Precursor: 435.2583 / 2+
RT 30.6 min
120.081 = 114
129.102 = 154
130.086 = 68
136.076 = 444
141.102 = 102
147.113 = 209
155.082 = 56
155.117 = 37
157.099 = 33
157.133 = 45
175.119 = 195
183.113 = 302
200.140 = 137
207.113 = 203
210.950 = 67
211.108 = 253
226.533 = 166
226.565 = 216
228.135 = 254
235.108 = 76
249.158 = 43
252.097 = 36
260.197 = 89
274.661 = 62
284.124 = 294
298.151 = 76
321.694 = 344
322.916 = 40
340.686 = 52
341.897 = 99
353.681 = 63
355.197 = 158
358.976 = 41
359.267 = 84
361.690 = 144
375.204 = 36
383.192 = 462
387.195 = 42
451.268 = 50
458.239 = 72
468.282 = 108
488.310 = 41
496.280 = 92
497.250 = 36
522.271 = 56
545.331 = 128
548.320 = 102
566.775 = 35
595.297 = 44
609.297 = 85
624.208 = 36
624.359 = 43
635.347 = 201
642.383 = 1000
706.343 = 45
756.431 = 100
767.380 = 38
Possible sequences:
#1 INPGEVIK - 0.99
Mass error: +0.3 ppm | Bonds covered: 7 of 7 | Precursor neutral mass: 868.502 Da
Peak identities: [(147.11, "y1"), (260.20, "y2"), (359.27, "y3"), (488.31, "y4"), (545.33, "y5"), (642.38, "y6"), (321.69, "y6 2+"), (756.43, "y7"), (228.14, "b2"), (129.10, "y1-H2O"), (130.09, "y1-NH3"), (211.11, "b2-NH3"), (200.14, "a2"), (284.12, "internal PGE"), (383.19, "internal PGEV"), (496.28, "internal PGEVI")]

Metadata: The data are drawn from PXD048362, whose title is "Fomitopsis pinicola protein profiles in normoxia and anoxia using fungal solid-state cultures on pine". Origin (species): Fomitopsis pinicola. Digest: trypsin. Instrument | Orbitrap Exploris 480.